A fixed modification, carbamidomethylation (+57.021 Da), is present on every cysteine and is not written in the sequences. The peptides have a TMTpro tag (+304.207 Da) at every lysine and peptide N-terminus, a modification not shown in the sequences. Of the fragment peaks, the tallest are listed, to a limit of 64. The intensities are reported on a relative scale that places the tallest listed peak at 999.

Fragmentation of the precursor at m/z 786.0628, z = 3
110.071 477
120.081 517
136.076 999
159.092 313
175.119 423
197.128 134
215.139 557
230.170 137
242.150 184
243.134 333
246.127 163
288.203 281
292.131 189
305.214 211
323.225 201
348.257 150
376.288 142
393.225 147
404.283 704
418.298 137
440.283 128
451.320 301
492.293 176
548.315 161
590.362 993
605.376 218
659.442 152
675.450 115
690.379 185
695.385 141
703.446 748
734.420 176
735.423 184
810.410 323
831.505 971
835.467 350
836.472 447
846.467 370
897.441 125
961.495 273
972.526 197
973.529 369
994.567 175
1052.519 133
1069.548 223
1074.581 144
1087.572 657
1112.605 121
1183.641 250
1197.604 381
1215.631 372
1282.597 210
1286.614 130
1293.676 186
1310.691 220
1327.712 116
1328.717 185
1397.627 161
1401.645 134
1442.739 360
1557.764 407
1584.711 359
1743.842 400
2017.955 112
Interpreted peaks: {"y1": 175.119, "y2": 288.203, "y6": 690.379, "y8": 846.467, "y9": 961.495, "y10": 1074.581, "b2": 548.315, "b3": 695.385, "b4": 810.410, "b5": 897.441, "b9": 1282.597, "imm. F": 120.081, "imm. W": 159.092, "cleaved tag": 305.214}
Best hit: GWFDSEGQALDGVSISDLR [confident]
Mods: only the fixed ones; Elemental formula: C97[13C]7H159N25[15N]2O35; Mass error: -0.1 ppm; Matched intensity: 19%; Cleavages seen: 10 of 18; Protein: Replication protein A subunit (Rpa1, A0A0G2KAT3); Species: Rattus norvegicus; Observed mass: 2355.167 Da; Order taken from the database: G1-W2, E6-A9, G12-V13, S14-D17

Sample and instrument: Source organism: Rattus norvegicus. The sample: material: hippocampus; time: aged (70 weeks old at start); tmt mix: ethanol gavage and water gavage rats; fraction: 21. Protease used: trypsin. Mass spectrometer used: Q Exactive HF.